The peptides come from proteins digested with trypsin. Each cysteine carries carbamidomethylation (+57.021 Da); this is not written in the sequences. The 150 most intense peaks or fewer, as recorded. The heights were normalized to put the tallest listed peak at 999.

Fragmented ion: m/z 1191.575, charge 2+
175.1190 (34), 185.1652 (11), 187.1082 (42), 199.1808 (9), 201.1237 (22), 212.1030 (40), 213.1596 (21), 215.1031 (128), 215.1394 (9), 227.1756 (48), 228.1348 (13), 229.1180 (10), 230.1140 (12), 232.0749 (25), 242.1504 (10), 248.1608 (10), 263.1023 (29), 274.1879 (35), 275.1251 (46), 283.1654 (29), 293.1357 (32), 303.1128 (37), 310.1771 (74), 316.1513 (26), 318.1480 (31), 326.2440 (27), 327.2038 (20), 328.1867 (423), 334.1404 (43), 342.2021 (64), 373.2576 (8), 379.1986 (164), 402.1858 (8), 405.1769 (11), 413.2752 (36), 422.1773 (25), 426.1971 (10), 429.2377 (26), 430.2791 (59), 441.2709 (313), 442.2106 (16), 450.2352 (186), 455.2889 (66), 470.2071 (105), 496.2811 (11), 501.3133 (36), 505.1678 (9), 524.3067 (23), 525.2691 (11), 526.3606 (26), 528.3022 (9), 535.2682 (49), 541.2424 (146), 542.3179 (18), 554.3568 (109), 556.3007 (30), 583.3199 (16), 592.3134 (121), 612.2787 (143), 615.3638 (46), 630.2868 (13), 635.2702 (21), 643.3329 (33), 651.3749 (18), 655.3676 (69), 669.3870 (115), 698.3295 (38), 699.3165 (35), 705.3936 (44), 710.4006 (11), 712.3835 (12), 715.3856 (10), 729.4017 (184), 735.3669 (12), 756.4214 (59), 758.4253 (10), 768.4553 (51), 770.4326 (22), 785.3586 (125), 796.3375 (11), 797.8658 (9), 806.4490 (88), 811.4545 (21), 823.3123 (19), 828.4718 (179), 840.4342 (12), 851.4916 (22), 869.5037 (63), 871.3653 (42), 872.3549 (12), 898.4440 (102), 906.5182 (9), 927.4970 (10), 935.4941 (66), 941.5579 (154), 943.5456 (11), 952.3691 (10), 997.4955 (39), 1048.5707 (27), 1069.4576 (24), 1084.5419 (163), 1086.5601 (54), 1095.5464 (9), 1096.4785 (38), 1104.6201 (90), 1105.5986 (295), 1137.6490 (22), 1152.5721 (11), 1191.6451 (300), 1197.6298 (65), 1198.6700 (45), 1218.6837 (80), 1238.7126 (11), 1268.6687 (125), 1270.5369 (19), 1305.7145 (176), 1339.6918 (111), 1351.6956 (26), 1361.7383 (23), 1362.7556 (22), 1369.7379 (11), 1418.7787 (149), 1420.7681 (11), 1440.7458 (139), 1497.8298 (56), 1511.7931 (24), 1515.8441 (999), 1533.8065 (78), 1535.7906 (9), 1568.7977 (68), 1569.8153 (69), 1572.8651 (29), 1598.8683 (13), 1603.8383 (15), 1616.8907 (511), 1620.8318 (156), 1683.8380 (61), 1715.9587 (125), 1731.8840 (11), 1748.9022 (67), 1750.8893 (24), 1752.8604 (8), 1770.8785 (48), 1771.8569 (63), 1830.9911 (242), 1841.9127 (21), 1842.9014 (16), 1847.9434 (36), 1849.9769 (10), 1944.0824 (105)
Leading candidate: (-17.03)-QVVCAASDGATAALSVISYLEHH (secure, 99%)
Molecular formula: C103H160N28O35S | Explained intensity: 21% | Backbone bonds with an ion: 19 of 22 | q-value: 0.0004 | Taxon: Helicobacter pylori
Peak identities: [(1084.5419, "y9"), (541.2424, "b5"), (612.2787, "b6"), (1440.7458, "y13"), (1268.6687, "y11"), (785.3586, "y6"), (1339.6918, "y12"), (470.2071, "b4"), (898.4440, "y7"), (310.1771, "b3"), (1568.7977, "y15"), (1197.6298, "y10"), (1683.8380, "y16"), (535.2682, "y4"), (1770.8785, "y17"), (275.1251, "y2-H2O"), (871.3653, "b9"), (212.1030, "internal AAS-H2O"), (997.4955, "y8"), (698.3295, "y5"), (1096.4785, "b12-H2O"), (303.1128, "internal CAA"), (413.2752, "internal LSVI"), (699.3165, "b7"), (293.1357, "y2"), (422.1773, "y3"), (1511.7931, "y14"), (1841.9127, "y18"), (442.2106, "a4"), (1842.9014, "y18 isotope"), (230.1140, "internal AAS"), (796.3375, "b8-H2O"), (1752.8604, "y17-H2O")]